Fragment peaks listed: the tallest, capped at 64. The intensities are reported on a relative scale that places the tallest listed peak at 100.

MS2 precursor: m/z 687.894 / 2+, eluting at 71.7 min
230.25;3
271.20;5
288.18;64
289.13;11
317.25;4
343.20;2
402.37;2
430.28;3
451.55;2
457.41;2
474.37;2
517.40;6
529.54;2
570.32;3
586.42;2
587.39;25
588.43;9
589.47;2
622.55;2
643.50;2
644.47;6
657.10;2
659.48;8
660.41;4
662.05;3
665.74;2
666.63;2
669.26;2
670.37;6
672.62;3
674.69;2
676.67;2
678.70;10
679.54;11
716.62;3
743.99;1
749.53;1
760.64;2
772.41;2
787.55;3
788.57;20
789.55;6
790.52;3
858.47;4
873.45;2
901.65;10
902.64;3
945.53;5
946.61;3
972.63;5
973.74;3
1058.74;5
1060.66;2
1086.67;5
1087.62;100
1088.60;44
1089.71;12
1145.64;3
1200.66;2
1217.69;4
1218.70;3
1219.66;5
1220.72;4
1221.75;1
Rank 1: (+229.16)-SLSAAEIADLR
Chance of being right: 99%
Modifications: a TMT 6/10/11-plex tag on the N-terminus
Molecular formula: C56[13C]4H104N15[15N]O20
Monoisotopic mass: 1373.7717 Da
Explained intensity: 75%
Cleavages seen: 10 of 10
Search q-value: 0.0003
Observed mass: 1373.773 Da
Fragment assignments:
271.20: y2-NH3
288.18: y2
317.25: b1
402.37: a2
430.28: b2
474.37: y4
517.40: b3
587.39: y5
588.43: b4
589.47: b4 iso1
659.48: b5
660.41: b5 iso1
678.70: parent-H2O^2
787.55: y7
788.57: b6
789.55: b6 iso1
858.47: y8
901.65: b7
902.64: b7 iso1
945.53: y9
946.61: y9 iso1
972.63: b8
973.74: b8 iso1
1058.74: y10
1087.62: b9
1088.60: b9 iso1
1200.66: b10

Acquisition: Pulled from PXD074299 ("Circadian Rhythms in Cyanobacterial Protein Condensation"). The analysed material came from Synechococcus elongatus PCC 7942 = FACHB-805. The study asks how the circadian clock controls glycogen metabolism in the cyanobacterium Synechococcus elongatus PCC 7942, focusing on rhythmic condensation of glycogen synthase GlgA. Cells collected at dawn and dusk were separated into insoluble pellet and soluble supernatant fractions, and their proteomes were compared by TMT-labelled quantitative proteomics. The sample: strain: PCC 7942; time: dawn; extract: insoluble pellet fraction. The proteins were cleaved with trypsin. The mass spectrometer used was Orbitrap Fusion Lumos, with CID as the fragmentation method. Low-resolution MS/MS; allow 0.5 m/z on fragment masses.